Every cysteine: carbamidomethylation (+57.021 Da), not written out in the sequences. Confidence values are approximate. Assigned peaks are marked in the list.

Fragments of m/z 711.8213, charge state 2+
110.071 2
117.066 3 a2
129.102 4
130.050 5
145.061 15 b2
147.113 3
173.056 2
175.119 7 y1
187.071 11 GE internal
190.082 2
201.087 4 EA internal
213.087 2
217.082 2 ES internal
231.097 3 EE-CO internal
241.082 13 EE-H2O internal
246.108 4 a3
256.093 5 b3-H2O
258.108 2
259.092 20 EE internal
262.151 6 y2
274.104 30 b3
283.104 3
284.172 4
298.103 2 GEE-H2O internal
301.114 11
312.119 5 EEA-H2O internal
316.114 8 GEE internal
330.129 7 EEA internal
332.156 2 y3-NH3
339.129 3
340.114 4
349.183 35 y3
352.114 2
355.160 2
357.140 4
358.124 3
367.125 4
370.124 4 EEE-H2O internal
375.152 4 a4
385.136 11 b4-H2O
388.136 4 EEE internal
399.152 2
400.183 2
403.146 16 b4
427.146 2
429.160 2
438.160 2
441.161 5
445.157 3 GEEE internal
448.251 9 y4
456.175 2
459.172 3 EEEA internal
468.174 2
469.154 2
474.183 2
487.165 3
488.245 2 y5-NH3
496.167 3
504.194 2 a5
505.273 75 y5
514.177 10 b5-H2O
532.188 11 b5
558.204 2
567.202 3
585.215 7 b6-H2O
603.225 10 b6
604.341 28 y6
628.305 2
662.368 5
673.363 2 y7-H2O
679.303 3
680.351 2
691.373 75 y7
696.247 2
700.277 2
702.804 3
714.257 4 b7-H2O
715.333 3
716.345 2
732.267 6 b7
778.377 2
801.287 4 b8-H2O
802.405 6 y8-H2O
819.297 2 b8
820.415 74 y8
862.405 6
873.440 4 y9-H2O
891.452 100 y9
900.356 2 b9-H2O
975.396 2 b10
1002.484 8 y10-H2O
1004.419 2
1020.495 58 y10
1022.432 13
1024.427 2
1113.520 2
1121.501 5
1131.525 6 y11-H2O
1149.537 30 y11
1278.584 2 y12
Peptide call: SGEEEAESVGVSSR
Certainty: very strong, 99%
Other possibilities: none in contention
Mods: none | Chemical formula: C55H91N17O27 | Calculated monoisotopic mass: 1421.6270 Da | Explained intensity: 83% | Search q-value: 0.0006 | Protein: BLOC-1-related complex subunit 6 (Borcs6, Q9D6W8) | Observed mass: 1421.628 Da | Order not fixed by the main ion series: S1-G2

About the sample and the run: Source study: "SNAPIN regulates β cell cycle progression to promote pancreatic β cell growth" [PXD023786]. This sample is of Mus musculus origin. Sample details: strain: Min6; material: pancreatic beta cell line cells; treatment: anti-Flag pull-down; extract: Flag immunoprecipitation eluate. Protease used: trypsin. The measurements used Orbitrap Fusion Lumos as the mass spectrometer and HCD for fragmentation.